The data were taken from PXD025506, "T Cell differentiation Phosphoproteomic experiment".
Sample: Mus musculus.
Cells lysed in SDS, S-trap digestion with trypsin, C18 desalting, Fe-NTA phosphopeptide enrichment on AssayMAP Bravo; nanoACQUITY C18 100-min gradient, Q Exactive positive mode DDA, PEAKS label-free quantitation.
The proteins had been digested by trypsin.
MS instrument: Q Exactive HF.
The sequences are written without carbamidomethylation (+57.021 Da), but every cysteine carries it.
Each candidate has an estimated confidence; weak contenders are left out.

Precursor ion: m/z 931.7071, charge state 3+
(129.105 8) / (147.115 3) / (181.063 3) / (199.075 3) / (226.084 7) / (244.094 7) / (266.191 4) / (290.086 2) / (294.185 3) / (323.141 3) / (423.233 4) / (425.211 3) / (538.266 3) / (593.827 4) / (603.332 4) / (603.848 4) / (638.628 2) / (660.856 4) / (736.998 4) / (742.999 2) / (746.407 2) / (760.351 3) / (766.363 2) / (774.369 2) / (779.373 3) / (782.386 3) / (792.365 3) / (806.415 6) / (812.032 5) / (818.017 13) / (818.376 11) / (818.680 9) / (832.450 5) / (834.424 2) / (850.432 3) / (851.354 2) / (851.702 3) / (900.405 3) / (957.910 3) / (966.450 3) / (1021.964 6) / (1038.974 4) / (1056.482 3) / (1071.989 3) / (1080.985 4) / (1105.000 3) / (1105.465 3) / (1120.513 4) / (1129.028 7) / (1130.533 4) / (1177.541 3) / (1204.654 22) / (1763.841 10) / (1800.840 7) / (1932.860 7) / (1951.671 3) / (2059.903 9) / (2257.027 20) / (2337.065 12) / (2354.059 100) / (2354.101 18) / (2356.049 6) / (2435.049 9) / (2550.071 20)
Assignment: ENPPVEDS(+79.97)S(+79.97)DEDDKRNPGNLYDK
Probability: 90%
Mods: phosphorylation on S8 and phosphorylation on S9; Formula: C108H167N31O52P2; Precursor mass error: +5.1 ppm; Explained intensity: 20%; Bonds covered: 6 of 22; Source protein: Dolichyl-diphosphooligosaccharide--protein glycosyltransferase subunit STT3B (Stt3b, Q3TDQ1); Residues: 488-510; Precursor neutral mass: 2792.099 Da; Order not shown by the fragments: E1-N2, P3-D10, E11-D13, K14-N16, P17-L20, Y21-D22
Fragment assignments: y1-H2O 129.105, y1 147.115, b2-H2O 226.084, b2 244.094, b3-H2O 323.141, y3 425.211, y10-H2O++ 593.827, y13++ 782.386, y7 806.415, y16-H3PO4++ 957.910, y10 1204.654, y21 2550.071